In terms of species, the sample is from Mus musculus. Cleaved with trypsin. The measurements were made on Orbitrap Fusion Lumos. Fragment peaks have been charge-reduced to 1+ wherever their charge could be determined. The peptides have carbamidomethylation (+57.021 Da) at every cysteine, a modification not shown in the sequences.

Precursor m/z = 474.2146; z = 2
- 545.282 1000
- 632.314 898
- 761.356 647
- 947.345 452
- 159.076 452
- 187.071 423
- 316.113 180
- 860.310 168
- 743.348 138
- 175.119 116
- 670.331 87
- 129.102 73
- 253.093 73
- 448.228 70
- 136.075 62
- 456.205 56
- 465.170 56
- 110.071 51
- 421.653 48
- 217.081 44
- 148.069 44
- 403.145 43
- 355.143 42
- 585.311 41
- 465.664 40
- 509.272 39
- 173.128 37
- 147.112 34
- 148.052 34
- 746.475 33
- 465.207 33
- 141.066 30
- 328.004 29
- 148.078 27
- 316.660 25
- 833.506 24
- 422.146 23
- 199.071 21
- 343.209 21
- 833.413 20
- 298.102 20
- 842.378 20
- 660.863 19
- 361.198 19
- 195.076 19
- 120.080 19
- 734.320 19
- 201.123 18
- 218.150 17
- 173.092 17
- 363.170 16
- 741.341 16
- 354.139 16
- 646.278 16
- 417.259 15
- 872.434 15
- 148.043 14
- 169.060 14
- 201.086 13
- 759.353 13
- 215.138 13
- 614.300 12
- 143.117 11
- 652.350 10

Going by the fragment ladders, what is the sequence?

Precursor neutral mass is 946.415 Da (m/z 474.2146, charge state 2+).

y series, read from the C-terminus, starting from water plus a proton (19.018):
y1 175.119: +156.101 = R
y2 361.198: +186.079 = W
y3 448.228: +87.030 = S
y4 545.282: +97.054 = P
y5 632.314: +87.032 = S
y6 761.356: +129.042 = E
From the end of the y ladder to the whole peptide (MH+): 186.07 = a gap that may be W, or A + D, or E + G (this step gives no order)

b-ion series, N-terminus onward, starting at 1.007 (a proton):
b 187.071: +186.064 = a gap that may be W, or A + D, or E + G (this step gives no order)
b 316.113: +129.042 = E
b 403.145: +87.032 = S

So far the sequence reads (186.064 Da)ESPSWR, with masses in place of the unread parts.

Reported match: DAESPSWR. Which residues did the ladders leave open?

186.064 = DA (calculated 186.064)
Whole peptide: calculated 946.414 Da, measured 946.415.

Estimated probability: 99%
Fragment ions: y1 = 175.119, y2 = 361.198, y3 = 448.228, y4 = 545.282, y5 = 632.314, y5²⁺ = 316.660, y6 = 761.356, b2 = 187.071, b3 = 316.113, b4 = 403.145, y5-H2O = 614.300, y6-H2O = 743.348, b2-H2O = 169.060, b3-H2O = 298.102, a2 = 159.076, precursor-H2O²⁺ = 465.207, internal AE-CO = 173.092, internal ES-H2O = 199.071, internal AE = 201.086, internal ES = 217.081